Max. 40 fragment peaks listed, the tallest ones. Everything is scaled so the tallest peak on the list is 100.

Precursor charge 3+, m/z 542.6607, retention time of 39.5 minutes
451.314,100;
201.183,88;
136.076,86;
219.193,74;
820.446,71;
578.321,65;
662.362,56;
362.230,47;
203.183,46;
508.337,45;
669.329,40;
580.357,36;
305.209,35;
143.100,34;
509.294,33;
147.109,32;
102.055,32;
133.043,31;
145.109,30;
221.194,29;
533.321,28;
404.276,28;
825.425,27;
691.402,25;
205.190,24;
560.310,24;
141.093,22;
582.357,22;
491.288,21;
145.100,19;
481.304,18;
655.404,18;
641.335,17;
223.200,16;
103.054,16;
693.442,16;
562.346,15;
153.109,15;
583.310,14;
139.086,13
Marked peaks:
451.314 → y1 +K[+304.2054]
580.357 → y2 +E
693.442 → y3 +L
491.288 → b1 +[+304.2054]-W
578.321 → b2 +S
691.402 → b3 +L
820.446 → b4 +E
562.346 → y2-H2O
560.310 → b2-H2O
102.055 → immonium E
305.209 → cleaved tag
First choice: [+304.2054]-WSLEILEK[+304.2054]
P(correct): 0.99
Formula: C62[13C]14H124N16[15N]2O20; Mass error: -2.9 ppm; Cleavages seen: 7 of 7; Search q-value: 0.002; Observed mass: 1624.960 Da

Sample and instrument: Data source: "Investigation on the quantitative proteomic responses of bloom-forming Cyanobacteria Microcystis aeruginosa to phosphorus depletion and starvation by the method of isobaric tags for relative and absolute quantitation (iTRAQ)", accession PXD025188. The sample was prepared from Microcystis aeruginosa. Experimental condition: strain: FACHB-905; material: cells; medium: BG-11 with varied phosphorus; time: 7 days; mixed conditions: phosphorus 5.4 mg/L (2 replicates), 0.054 mg/L (3 replicates), 0 mg/L (3 replicates); fraction: SCX fraction 7. Proteins were digested with trypsin. Peptides were fragmented with HCD and the spectra were recorded on Q Exactive HF.